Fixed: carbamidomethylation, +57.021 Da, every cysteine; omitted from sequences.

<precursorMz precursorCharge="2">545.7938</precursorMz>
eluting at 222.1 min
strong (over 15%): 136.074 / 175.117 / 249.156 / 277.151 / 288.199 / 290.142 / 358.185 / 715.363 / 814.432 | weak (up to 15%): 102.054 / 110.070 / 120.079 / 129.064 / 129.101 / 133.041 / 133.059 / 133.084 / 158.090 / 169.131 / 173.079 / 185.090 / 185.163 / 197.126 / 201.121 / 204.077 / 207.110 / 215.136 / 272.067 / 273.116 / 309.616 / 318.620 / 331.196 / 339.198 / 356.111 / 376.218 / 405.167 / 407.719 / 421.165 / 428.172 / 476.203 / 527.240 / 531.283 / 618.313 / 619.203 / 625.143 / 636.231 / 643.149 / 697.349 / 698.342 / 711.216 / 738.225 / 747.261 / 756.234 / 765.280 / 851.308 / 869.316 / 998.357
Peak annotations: 175.117 [y1], 288.199 [y2], 531.283 [y4], 618.313 [y5], 715.363 [y6], 358.185 [y6^2+], 814.432 [y7], 407.719 [y7^2+], 277.151 [b2], 376.218 [b3], 158.090 [y1-17], 697.349 [y6-18], 698.342 [y6-17], 249.156 [a2], 169.131 [int VP-28], 185.090 [int PS], 197.126 [int VP], 428.172 [int PSQD], 136.074 [Imm-Y]
Suggested sequence: YIVPSQDLR (prob. 0.99)
Modified residues: none; Precursor error: -8.1 ppm; Matched intensity: 73%; Backbone bonds with an ion: 6 of 8; Protein's organism: Homo sapiens; Neutral mass: 1089.573 Da; Residues the ladder does not order: Y1-I2, Q6-D7

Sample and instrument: Organism of origin: Homo sapiens. The protease used was trypsin. Precursors were fragmented using HCD.